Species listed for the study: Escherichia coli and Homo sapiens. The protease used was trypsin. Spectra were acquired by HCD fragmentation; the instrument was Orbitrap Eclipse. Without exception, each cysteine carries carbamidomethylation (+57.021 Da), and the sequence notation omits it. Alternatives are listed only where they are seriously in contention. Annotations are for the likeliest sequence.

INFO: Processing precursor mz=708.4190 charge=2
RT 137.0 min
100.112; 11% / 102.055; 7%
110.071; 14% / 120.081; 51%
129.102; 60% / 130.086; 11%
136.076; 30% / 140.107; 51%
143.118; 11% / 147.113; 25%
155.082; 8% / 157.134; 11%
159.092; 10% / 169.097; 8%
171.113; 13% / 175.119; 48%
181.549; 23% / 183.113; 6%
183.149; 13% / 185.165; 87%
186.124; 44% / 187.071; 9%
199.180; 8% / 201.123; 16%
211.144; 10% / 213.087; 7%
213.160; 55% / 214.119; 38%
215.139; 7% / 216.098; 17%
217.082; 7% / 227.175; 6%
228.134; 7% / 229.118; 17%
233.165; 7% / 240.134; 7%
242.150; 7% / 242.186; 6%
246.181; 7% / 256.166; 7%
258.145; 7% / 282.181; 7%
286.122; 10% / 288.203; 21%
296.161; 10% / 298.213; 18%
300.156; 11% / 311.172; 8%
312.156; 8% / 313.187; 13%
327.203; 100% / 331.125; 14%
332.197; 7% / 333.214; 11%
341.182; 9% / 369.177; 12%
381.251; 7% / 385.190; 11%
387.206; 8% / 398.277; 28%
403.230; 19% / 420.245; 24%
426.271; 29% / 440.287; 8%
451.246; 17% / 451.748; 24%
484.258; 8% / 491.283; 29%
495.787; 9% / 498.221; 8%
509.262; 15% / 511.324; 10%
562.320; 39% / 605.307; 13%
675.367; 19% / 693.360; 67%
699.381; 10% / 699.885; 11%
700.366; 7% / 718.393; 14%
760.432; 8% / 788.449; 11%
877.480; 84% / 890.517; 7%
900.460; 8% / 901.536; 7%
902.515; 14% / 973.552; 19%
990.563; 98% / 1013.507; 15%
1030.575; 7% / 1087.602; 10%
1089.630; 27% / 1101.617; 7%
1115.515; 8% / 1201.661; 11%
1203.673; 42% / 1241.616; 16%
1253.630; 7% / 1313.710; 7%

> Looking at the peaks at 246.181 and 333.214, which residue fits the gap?
The gap comes to 87.033. The residue that fits is serine (S), residue mass 87.032.

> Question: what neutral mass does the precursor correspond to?
The m/z less the proton mass (1.00728), all multiplied by 2, is 1414.823 Da.

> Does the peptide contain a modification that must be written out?
Yes. On the peptide: propionylation on K6.

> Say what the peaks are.
147.11 (y1+), 246.18 (y2+), 333.21 (y3+), 420.25 (y4+), 491.28 (y5+), 562.32 (y6+), 693.36 (y7+), 877.48 (y8+), 990.56 (y9+), 495.79 (y9++), 1089.63 (y10+), 1203.67 (y11+), 213.16 (b2+), 327.20 (b3+), 426.27 (b4+), 129.10 (y1-H2O+), 130.09 (y1-NH3+), 185.17 (a2+), 398.28 (a4+), 186.12 (internal VN-CO), 214.12 (internal VN), 298.21 (internal LK[+56.0262]), 313.19 (internal VNV), 387.21 (internal K[+56.0262]MA), 511.32 (internal NVLK[+56.0262])

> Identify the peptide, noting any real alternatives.
LVNVLK[+56.0262]MAASSVK
Confidence in the match: 90%
Next best: none close

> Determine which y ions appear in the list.
y1, y2, y3, y4, y5, y6, y7, y8, y9, y10 and y11.

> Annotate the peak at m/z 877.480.
That peak, m/z 877.480, is y8+: the last 8 residues (KMAASSVK), charge 1+.